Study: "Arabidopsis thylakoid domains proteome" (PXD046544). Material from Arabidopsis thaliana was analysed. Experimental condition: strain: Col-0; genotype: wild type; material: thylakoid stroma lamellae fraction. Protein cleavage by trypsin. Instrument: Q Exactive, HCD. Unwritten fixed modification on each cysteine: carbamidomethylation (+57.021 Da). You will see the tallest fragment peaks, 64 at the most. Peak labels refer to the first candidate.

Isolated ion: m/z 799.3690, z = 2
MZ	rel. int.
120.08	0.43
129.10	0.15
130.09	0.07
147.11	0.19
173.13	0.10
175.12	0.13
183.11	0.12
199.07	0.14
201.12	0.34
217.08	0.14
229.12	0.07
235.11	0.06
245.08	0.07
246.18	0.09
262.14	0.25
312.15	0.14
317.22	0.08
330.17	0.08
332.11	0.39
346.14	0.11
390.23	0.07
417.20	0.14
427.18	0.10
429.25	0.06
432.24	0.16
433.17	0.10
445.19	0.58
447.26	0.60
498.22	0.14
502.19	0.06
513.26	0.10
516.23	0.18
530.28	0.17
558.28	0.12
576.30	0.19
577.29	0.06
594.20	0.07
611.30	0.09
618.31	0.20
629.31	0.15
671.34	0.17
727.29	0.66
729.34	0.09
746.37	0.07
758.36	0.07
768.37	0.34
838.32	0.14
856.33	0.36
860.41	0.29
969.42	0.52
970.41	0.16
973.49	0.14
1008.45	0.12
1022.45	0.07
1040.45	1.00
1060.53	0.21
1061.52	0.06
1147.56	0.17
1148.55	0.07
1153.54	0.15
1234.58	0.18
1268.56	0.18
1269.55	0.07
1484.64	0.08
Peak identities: 120.08: Imm-F, 129.10: y1-H2O, 130.09: y1-NH3, 147.11: y1, 199.07: b2-H2O, 217.08: b2, 246.18: y2, 317.22: y3, 346.14: b3-H2O, 432.24: y4, 433.17: b4-H2O, 618.31: y6, 729.34: y7-NH3, 746.37: y7, 860.41: y8, 973.49: y9, 1060.53: y10, 1147.56: y11, 1234.58: y12
Call: ESFSSSLNQGEN[+0.9840]AVK
Reliability: 99%
Modifications: deamidation on N12; Monoisotopic mass: 1596.7267 Da; Mass error: -2.1 ppm; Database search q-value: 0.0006; Observed mass: 1596.723 Da; Order taken from the database: E1-S2, G10-E11